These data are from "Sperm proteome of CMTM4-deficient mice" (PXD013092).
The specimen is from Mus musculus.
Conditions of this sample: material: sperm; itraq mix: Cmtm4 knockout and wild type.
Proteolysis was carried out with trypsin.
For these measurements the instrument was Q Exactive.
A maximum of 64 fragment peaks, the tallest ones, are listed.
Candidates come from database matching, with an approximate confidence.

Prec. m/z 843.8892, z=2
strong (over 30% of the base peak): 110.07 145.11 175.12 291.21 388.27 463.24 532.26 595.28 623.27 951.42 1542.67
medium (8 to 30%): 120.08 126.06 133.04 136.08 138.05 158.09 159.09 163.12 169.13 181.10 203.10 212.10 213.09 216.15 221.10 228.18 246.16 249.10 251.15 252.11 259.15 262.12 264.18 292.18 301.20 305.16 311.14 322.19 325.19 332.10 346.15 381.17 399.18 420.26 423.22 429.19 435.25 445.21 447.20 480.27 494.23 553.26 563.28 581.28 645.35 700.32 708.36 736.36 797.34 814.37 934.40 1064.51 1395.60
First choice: [iTRAQ4plex]-FGNC[Carbamidomethyl]IHNFC[Carbamidomethyl]AFR
Confidence: firm
Close rivals: none
Modified residues: an iTRAQ 4-plex tag on the N-terminus, carbamidomethylation on C4 and carbamidomethylation on C9 | Chemical formula: C72[13C]3H107N22[15N]O18S2 | Bonds covered: 9 of 11 | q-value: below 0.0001 | Taxon: Mus musculus | Measured neutral mass: 1685.764 Da | Residues the ladder does not order: G2-N3, C9-A10
Peak identities: 145.11 [intact tag]; 110.07 [H immonium]; 175.12 [y1]; 623.27 [b4]; 951.42 [y7]; 595.28 [a4]; 463.24 [b3]; 814.37 [y6]; 120.08 [F immonium]; 700.32 [y5]; 1395.60 [y11]; 133.04 [C(cam) immonium]; 736.36 [b5]; 1064.51 [y8]; 158.09 [y1-NH3]; 292.18 [b1]; 708.36 [a5]; 553.26 [y4]; 494.23 [b7 2+]; 322.19 [y2]; 934.40 [y7-NH3]; 305.16 [y2-NH3]; 399.18 [y6-NH3 2+]; 797.34 [y6-NH3]; 264.18 [a1]; 435.25 [a3]; 332.10 [int. GNC[Carbamidomethyl]]